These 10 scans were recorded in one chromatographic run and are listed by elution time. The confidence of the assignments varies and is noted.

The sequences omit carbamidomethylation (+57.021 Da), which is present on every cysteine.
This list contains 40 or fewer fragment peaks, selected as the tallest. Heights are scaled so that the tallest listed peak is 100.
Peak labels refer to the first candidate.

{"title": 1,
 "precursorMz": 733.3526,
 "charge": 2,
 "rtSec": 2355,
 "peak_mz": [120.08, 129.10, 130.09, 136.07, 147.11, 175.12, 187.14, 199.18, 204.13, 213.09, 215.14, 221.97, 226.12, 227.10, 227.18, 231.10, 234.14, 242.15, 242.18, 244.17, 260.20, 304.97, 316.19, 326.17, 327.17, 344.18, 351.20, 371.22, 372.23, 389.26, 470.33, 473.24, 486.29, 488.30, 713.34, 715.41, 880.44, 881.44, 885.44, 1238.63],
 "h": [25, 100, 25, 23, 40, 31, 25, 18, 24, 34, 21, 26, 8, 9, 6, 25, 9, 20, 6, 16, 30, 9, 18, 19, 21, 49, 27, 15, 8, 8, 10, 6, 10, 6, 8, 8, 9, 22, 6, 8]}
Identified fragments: 147.11 [y_1 +K], 204.13 [y_2 +G], 351.20 [y_3 +F], 885.44 [y_7], 215.14 [b_2 +IT], 129.10 [y_1-H2O], 130.09 [y_1-NH3], 187.14 [a_2], 120.08 [F immonium], 136.07 [Y immonium]
Potential peptides: {"ITDSYKQYDFGK isolated at M+1": "probable, 85%", "none of these": "unlikely, 15%"}

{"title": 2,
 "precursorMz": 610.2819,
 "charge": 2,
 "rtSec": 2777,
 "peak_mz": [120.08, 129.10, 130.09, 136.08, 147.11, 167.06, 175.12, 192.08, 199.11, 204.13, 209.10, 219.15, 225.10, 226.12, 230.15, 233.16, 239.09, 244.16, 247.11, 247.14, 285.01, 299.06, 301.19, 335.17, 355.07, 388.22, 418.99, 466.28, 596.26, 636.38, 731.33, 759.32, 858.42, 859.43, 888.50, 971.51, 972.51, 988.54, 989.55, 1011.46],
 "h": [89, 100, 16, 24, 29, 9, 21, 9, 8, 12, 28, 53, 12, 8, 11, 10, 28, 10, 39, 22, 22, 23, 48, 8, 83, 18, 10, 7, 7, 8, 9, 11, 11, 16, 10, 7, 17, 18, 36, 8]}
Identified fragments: 147.11 [y_1 +K], 335.17 [y_3 +GM], 1011.46 [y_9], 209.10 [b_2 +AH], 129.10 [y_1-H2O], 130.09 [y_1-NH3]
Potential peptides: {"AHMN[Deamidated]SVLMGMK": "possible, 40%", "none of these": "possible, 60%"}

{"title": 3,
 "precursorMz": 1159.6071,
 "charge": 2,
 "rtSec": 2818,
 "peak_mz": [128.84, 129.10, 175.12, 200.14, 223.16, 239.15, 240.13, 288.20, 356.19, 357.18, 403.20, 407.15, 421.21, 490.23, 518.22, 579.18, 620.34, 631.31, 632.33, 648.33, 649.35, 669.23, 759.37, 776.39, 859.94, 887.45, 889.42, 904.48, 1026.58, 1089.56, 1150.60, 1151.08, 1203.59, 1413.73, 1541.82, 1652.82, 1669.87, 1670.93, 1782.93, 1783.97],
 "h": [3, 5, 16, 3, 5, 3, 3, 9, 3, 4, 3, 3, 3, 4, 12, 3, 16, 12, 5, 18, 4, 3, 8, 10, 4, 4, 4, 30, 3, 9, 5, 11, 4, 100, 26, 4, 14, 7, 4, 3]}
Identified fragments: 175.12 [y_1 +R], 288.20 [y_2 +L], 632.33 [y_5 +NTE], 889.42 [y_7 +QE], 1089.56 [y_9 +SI], 1203.59 [y_10 +N], 1413.73 [y_12 +PL], 1541.82 [y_13 +K], 1669.87 [y_14 +Q], 421.21 [b_3 +KYE], 648.33 [b_5 +NI], 776.39 [b_6 +Q], 904.48 [b_7 +K], 403.20 [b_3-H2O], 518.22 [b_4-NH3], 631.31 [b_5-NH3], 759.37 [b_6-NH3], 649.35 [b_11-H2O^2+], 620.34 [a_5], 1150.60 [parent-NH3^2+], 356.19 [internal NIQ], 357.18 [internal ENI], 407.15 [internal YEN]
Potential peptides: {"KYENIQKPLNSIQENTELR isolated at M+1": "confident, 99%"}

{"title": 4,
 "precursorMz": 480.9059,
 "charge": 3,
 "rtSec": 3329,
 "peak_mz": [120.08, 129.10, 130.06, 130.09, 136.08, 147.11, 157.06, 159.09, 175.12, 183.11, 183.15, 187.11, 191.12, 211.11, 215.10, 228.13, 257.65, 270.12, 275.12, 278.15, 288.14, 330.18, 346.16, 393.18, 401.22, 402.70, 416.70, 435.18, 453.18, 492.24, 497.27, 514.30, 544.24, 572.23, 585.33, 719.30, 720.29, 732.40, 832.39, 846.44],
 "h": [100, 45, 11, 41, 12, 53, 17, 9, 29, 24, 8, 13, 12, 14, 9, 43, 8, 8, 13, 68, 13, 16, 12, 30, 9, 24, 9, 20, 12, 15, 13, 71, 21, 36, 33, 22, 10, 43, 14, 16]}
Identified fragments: 147.11 [y_1 +K], 278.15 [y_2 +M], 393.18 [y_3 +N[Deamidated]], 492.24 [y_4 +V], 330.18 [y_8^3+], 453.18 [b_3 +EWH], 129.10 [y_1-H2O], 130.09 [y_1-NH3], 435.18 [b_3-H2O], 572.23 [b_4-H2O], 719.30 [b_5-H2O], 832.39 [b_6-H2O], 416.70 [b_6-H2O^2+], 288.14 [a_2], 187.11 [internal VN[Deamidated]-CO], 215.10 [internal VN[Deamidated]], 275.12 [internal HH], 120.08 [F immonium], 159.09 [W immonium]
Potential peptides: {"EWHHFLVVN[Deamidated]MK": "confident, 99%"}
Precursor mass error: -4.2 ppm

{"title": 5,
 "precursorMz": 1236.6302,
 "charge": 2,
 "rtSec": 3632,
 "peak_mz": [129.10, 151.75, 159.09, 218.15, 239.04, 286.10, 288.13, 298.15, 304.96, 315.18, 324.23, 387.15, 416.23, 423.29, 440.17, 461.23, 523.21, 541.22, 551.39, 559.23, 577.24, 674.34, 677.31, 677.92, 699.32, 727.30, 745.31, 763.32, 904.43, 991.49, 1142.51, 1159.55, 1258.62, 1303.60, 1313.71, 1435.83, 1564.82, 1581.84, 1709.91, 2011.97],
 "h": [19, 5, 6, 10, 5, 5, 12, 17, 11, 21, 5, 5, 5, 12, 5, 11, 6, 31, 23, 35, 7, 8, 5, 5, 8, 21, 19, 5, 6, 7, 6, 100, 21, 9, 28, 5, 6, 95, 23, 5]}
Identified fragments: 218.15 [y_2 +AK], 461.23 [y_4 +NE], 674.34 [y_6 +NV], 904.43 [y_8 +TE], 1159.55 [y_11 +PAS], 1258.62 [y_12 +V], 1581.84 [y_15 +PLL], 577.24 [b_6], 763.32 [b_7 +W], 1313.71 [b_12], 129.10 [y_1-H2O], 1142.51 [y_11-NH3], 1564.82 [y_15-NH3], 286.10 [b_3-H2O], 559.23 [b_6-H2O], 745.31 [b_7-H2O], 288.13 [internal TW], 315.18 [internal WK], 324.23 [internal PLL], 416.23 [internal TWK], 423.29 [internal PLLV], 159.09 [W immonium]
Potential peptides: {"SSEATTWKPLLVPASTENVNEAK": "probable, 90%"}
Precursor mass error: -3.5 ppm

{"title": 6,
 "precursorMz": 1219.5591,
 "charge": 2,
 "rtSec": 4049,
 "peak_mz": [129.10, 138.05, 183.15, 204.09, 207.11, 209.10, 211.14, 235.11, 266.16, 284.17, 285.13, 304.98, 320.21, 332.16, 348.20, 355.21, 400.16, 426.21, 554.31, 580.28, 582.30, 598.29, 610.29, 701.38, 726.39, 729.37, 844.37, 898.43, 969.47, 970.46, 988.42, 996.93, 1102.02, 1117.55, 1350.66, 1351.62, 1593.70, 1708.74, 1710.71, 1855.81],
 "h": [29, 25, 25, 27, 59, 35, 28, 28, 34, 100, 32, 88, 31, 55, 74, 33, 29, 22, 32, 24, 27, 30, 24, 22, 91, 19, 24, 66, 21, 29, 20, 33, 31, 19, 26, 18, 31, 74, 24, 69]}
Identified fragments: 284.17 [y_2 +HK], 355.21 [y_3 +A], 598.29 [y_5 +NE], 726.39 [y_6 +K], 898.43 [y_8 +GD], 969.47 [y_9 +A], 1593.70 [y_14], 1708.74 [y_15 +D], 1855.81 [y_16 +F], 996.93 [y_17^2+ +H], 1102.02 [y_19^2+ +PL], 235.11 [b_2 +SF], 332.16 [b_3 +P], 582.30 [b_5 +LH], 729.37 [b_6 +F], 129.10 [y_1-H2O], 266.16 [y_2-H2O], 580.28 [y_5-H2O], 988.42 [y_17-NH3^2+], 207.11 [a_2], 554.31 [a_5], 183.15 [internal PL-CO], 209.10 [internal AH], 211.14 [internal PL], 285.13 [internal HF], 348.20 [internal PLH], 400.16 [internal HFD], 610.29 [internal PLHFD]
Potential peptides: {"SFPLHFDENSFFAGDKNEAHK isolated at M+1": "confident, 99%"}

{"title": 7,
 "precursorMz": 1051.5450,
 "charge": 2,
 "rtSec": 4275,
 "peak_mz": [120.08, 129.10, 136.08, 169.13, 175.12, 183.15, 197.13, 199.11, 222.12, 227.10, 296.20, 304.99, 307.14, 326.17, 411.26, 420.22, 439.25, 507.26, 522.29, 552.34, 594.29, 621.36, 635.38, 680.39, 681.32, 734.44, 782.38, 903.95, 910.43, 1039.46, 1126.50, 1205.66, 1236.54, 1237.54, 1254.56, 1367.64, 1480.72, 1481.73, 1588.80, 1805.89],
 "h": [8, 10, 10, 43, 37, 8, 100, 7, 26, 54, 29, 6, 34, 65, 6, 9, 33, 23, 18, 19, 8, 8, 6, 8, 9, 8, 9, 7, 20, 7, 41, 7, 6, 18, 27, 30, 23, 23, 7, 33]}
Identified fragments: 307.14 [y_2 +CK], 420.22 [y_3 +I], 507.26 [y_4 +S], 594.29 [y_5 +S], 681.32 [y_6 +S], 782.38 [y_7 +T], 910.43 [y_9 +GA], 1039.46 [y_10 +E], 1126.50 [y_11 +S], 1254.56 [y_12 +Q], 1367.64 [y_13 +L], 1480.72 [y_14 +L], 1805.89 [y_17 +PEV], 197.13 [b_2 +VP], 296.20 [b_3 +V], 522.29 [b_5 +PE], 621.36 [b_6 +V], 734.44 [b_7 +L], 129.10 [y_1-H2O], 1236.54 [y_12-H2O], 1237.54 [y_12-NH3], 169.13 [a_2], 199.11 [internal PE-CO], 227.10 [internal PE], 326.17 [internal VPE], 439.25 [internal PEVL], 552.34 [internal PEVLL], 635.38 [internal PVPEVL], 680.39 [internal PEVLLQ], 1481.73 [y_14 iso1]
Potential peptides: {"VPVPEVLLQSEGATSSSICK isolated at M+1": "confident, 99%"}

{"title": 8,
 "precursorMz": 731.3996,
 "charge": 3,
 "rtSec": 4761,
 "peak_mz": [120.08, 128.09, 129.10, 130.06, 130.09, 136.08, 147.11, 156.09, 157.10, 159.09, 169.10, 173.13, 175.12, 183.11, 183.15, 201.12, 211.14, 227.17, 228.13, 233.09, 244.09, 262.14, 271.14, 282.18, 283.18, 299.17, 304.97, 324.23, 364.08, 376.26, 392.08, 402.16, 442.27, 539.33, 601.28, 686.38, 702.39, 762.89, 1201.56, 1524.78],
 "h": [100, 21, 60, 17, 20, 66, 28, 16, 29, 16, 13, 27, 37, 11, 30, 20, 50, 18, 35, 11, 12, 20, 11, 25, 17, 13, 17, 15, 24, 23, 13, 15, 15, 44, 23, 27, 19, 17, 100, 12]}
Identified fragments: 175.12 [y_1 +R], 1201.56 [y_10], 601.28 [y_10^2+], 1524.78 [y_13 +PLL], 762.89 [y_13^2+], 157.10 [b_2 +GV], 228.13 [b_3 +A], 299.17 [b_4 +A], 129.10 [a_2], 282.18 [internal LAP], 324.23 [internal PLL]
Potential peptides: {"GVAAALLAPLLPEGVKEEEER isolated at M+1": "probable, 85%", "none of these": "unlikely, 15%"}

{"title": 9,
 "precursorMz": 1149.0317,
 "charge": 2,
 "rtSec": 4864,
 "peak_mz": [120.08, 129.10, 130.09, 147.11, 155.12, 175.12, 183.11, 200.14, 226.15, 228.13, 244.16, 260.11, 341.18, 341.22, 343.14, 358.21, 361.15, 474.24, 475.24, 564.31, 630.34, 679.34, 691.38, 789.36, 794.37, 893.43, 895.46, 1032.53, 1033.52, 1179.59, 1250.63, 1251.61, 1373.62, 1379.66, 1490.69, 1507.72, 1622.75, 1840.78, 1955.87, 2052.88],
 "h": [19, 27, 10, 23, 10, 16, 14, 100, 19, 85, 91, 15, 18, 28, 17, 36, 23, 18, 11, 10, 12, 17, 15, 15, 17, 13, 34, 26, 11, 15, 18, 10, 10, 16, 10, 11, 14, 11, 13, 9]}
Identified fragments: 147.11 [y_1 +K], 244.16 [y_2 +P], 358.21 [y_3 +N], 691.38 [y_6 +SFV], 895.46 [y_8 +GF], 1032.53 [y_9 +H], 1179.59 [y_10 +F], 1250.63 [y_11 +A], 1379.66 [y_12 +E], 1507.72 [y_13 +Q], 1622.75 [y_14 +D], 1955.87 [y_17 +DSM], 228.13 [b_2 +NL], 341.22 [b_3 +I], 2052.88 [b_18], 129.10 [y_1-H2O], 130.09 [y_1-NH3], 226.15 [y_2-H2O], 341.18 [y_3-NH3], 1490.69 [y_13-NH3], 200.14 [a_2], 120.08 [F immonium]
Potential peptides: {"NLIDSMDQEAFHGFSFVNPK isolated at M+1": "confident, 99%"}

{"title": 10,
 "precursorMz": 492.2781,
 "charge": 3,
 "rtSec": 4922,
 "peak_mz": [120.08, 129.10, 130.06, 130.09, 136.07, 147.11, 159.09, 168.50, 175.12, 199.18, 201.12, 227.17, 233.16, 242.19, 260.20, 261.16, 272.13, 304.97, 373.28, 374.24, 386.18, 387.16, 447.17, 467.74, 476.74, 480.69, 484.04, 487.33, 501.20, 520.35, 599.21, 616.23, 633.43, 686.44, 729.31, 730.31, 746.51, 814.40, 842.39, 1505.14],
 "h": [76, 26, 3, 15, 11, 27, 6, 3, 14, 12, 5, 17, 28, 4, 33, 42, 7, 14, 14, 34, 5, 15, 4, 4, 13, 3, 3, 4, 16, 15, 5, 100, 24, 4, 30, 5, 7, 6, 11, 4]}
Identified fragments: 147.11 [y_1 +K], 260.20 [y_2 +L], 373.28 [y_3 +I], 520.35 [y_4 +F], 633.43 [y_5 +L], 746.51 [y_6 +L], 272.13 [b_2 +RD], 387.16 [b_3 +N[Deamidated]], 501.20 [b_4 +N], 616.23 [b_5 +D], 729.31 [b_6 +L], 842.39 [b_7 +L], 129.10 [y_1-H2O], 130.09 [y_1-NH3], 242.19 [y_2-H2O], 599.21 [b_5-NH3], 814.40 [a_7], 199.18 [internal LL-CO], 227.17 [internal LL], 233.16 [internal LF-CO], 261.16 [internal LF], 374.24 [internal LLF], 487.33 [internal LLLF], 120.08 [F immonium]
Potential peptides: {"RDN[Deamidated]NDLLLFILK": "possible, 55%", "RDNN[Deamidated]DLLLFILK": "possible, 40%"}

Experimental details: Source species: Mus musculus. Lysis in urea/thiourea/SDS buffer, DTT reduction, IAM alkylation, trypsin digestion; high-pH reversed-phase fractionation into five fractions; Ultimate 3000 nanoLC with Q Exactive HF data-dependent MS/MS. Experimental condition: material: male germ cells; fraction: fraction 3. The digest was prepared with trypsin. Recorded with HCD fragmentation (instrument: Q Exactive HF).